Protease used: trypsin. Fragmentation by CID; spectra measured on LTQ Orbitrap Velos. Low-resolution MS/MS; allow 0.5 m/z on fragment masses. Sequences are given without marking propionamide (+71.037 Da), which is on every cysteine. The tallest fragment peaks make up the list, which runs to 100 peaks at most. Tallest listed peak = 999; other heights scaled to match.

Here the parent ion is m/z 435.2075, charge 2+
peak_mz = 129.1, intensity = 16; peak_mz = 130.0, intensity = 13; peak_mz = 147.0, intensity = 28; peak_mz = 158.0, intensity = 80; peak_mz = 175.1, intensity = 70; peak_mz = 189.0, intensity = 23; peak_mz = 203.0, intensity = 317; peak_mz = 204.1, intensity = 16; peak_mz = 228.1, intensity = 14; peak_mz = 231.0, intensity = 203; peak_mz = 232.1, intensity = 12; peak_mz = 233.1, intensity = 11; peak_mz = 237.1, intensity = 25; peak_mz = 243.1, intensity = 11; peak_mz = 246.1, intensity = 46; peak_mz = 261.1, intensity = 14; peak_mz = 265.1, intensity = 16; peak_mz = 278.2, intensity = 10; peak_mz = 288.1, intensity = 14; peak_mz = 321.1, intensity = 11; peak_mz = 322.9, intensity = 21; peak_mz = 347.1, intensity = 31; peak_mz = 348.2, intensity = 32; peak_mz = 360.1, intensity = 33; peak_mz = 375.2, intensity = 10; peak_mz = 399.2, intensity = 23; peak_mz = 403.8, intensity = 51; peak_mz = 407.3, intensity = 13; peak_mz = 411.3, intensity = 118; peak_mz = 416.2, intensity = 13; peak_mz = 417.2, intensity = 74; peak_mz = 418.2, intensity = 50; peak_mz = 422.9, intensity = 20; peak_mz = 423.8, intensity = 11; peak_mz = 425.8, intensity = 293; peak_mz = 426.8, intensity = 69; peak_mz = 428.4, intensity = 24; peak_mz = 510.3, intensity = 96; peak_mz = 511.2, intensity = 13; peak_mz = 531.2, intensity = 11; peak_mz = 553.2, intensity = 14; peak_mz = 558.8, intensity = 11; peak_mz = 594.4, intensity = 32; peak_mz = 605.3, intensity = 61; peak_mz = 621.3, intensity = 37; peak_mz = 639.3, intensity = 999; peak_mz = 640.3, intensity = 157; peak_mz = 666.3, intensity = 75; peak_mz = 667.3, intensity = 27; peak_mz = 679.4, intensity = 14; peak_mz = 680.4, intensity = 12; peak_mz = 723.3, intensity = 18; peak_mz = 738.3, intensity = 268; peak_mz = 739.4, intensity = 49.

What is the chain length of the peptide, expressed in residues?
A total of 7 residues.

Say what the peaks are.
147.0: y1, 347.1: y3, 510.3: y4, 639.3: y5, 738.3: y6, 231.0: b2, 360.1: b3, 594.4: b5, 621.3: y5-H2O, 203.0: a2, 511.2: y4 isotope, 640.3: y5 isotope, 739.4: y6 isotope

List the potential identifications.
#1 MVEYAEK - very strong

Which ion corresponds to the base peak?
Peak at m/z 639.3, assigned y5: the last 5 residues (EYAEK), charge 1+.

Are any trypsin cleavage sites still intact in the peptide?
The peptide contains none.

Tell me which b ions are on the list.
b2, b3 and b5.

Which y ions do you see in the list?
y1, y3, y4, y5 and y6.